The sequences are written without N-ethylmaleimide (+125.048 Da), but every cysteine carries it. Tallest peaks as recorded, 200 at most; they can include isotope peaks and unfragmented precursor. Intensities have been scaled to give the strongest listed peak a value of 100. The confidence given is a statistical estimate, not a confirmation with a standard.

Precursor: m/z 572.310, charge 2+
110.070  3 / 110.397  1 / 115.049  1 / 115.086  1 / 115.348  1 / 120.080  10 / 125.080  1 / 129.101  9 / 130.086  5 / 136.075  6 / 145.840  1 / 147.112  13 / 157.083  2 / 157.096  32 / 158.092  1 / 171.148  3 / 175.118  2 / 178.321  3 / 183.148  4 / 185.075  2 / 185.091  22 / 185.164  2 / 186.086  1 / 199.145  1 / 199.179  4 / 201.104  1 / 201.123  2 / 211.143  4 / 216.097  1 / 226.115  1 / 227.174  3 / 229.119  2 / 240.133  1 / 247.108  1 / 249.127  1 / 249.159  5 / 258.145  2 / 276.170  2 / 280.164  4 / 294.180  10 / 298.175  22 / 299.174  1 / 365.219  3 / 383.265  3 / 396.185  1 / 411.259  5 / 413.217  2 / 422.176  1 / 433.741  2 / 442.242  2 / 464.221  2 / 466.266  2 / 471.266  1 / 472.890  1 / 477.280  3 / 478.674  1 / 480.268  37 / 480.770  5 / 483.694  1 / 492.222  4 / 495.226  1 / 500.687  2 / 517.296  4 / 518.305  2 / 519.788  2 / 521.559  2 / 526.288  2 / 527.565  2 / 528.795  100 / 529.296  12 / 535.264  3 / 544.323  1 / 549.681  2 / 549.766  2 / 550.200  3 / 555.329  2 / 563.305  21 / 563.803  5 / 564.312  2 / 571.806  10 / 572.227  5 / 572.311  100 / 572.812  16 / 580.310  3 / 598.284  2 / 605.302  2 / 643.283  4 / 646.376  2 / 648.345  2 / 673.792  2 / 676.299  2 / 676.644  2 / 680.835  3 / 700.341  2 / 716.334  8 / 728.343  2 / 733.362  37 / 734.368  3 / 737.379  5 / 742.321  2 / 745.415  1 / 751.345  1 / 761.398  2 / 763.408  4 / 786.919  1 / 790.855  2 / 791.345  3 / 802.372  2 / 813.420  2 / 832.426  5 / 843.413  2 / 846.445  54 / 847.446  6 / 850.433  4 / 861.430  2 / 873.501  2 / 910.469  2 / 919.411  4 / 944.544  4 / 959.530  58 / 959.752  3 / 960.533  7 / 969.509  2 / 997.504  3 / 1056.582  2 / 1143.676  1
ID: SPLIH(ox)NTAFK
ID confidence: high, 90%
Next best: n/a
Monoisotopic mass: 1142.6084 Da
Matched intensity: 79%
Bonds covered: 9 of 9
Measured neutral mass: 1142.605 Da
Order not shown by the fragments: none
Annotated peaks: immonium H (110.070) | immonium F (120.080) | y1-H2O (129.101) | y1-NH3 (130.086) | y1 (147.112) | a2 (157.096) | PL-CO internal (183.148) | b2 (185.091) | LI-CO internal (199.179) | PL internal (211.143) | NT internal (216.097) | LI internal (227.174) | y2-H2O (276.170) | b3-H2O (280.164) | y2 (294.180) | b3 (298.175) | y3 (365.219) | a4 (383.265) | b4 (411.259) | y4 (466.266) | y8-H2O++ (471.266) | PLIH(ox) internal (477.280) | y8++ (480.268) | y8++ isotope (480.770) | y9-H2O++ (519.788) | y9++ (528.795) | y9++ isotope (529.296) | parent-H2O++ (563.305) | parent-H2O++ isotope (563.803) | parent++ (572.311) | parent++ isotope (572.812) | y5 (580.310) | y6-NH3 (716.334) | y6 (733.362) | y6 isotope (734.368) | b7-H2O (761.398) | b8-H2O (832.426) | y7 (846.445) | y7 isotope (847.446) | b8 (850.433) | y8 (959.530) | y8 isotope (960.533) | a9 (969.509) | b9 (997.504) | y9 (1056.582)

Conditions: Organisms in this study: Yarrowia lipolytica and Rhodotorula toruloides. Conditions of this sample: strain: IFO0880; material: cells; method: label-free data-dependent acquisition, Orbitrap Fusion Lumos. The proteins were cleaved with trypsin. For these spectra the fragmentation method was HCD.